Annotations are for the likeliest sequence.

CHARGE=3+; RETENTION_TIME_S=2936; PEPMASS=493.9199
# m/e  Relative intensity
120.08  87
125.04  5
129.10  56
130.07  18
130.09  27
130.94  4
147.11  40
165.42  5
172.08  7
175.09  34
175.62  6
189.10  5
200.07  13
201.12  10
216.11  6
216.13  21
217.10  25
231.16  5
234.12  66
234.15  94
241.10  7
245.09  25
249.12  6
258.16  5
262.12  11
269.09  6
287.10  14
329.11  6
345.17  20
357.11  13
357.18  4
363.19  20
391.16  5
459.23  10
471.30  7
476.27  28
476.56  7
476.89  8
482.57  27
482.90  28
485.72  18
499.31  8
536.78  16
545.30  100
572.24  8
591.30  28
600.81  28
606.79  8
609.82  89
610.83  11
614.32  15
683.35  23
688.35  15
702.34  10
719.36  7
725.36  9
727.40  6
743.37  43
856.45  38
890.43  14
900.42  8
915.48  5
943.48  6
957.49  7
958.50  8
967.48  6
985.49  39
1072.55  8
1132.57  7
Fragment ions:
| m/z | ion |
|---|---|
| 147.11 | y1 +K |
| 234.15 | y2 +S |
| 363.19 | y3 +E |
| 476.27 | y4 +I |
| 591.30 | y5 +D |
| 719.36 | y6 +Q |
| 545.30 | y9++ +TRL |
| 609.82 | y10++ +E |
| 683.35 | y11++ +F |
| 262.12 | b2 +NF |
| 391.16 | b3 +E |
| 129.10 | y1-H2O |
| 130.09 | y1-NH3 |
| 216.13 | y2-H2O |
| 345.17 | y3-H2O |
| 1072.55 | y9-NH3 |
| 536.78 | y9-NH3++ |
| 600.81 | y10-H2O++ |
| 245.09 | b2-NH3 |
| 234.12 | a2 |
| 258.16 | int(TR) |
| 357.18 | int(LQD) |
| 120.08 | immonium F |
Hits:
  NFETRLQDIESK (almost certain)
Mods: none | Molecular formula: C63H102N18O23 | Calculated monoisotopic mass: 1478.7365 Da | Precursor error: +0.9 ppm | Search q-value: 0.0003 | From protein: Multimerin-1 (MMRN1, Q13201) | Location: 857-868 | Precursor neutral mass: 1478.738 Da

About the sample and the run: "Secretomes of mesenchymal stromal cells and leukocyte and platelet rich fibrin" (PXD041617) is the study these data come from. Origin (species): Homo sapiens. Experimental condition: material: L-PRF conditioned medium; extract: conditioned medium, 3 kDa ultrafiltration. The enzyme used for digestion was trypsin. The mass spectrometer used was LTQ Orbitrap Elite, with HCD as the fragmentation method.